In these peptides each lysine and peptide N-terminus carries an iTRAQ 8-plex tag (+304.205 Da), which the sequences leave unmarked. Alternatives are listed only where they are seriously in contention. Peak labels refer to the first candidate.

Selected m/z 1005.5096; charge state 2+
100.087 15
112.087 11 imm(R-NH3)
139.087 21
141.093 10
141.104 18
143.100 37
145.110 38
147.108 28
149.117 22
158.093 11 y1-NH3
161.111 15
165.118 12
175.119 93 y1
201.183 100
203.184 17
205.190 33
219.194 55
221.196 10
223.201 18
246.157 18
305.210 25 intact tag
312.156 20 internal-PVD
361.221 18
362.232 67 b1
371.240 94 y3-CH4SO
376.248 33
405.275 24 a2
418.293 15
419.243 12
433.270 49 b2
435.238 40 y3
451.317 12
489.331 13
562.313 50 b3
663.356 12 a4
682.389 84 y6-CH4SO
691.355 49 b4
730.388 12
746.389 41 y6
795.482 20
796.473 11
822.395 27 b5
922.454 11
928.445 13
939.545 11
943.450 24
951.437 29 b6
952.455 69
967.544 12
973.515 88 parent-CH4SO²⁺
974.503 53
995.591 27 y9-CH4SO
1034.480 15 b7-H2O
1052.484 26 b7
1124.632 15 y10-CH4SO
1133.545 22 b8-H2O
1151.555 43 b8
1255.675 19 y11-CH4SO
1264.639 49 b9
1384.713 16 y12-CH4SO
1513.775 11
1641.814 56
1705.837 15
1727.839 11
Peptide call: GAEEMETVIPVDIM[+15.9949]R
Estimated probability: 0.99
Bond coverage: 11 of 14
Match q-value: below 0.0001
Protein's organism: Acanthochromis polyacanthus

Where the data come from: The material is from Acanthochromis polyacanthus. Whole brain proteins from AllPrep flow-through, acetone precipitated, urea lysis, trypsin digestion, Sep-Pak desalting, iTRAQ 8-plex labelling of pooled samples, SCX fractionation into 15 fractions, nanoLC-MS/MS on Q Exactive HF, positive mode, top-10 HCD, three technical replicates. Digestion of the proteins employed trypsin. The spectra were recorded on Q Exactive HF.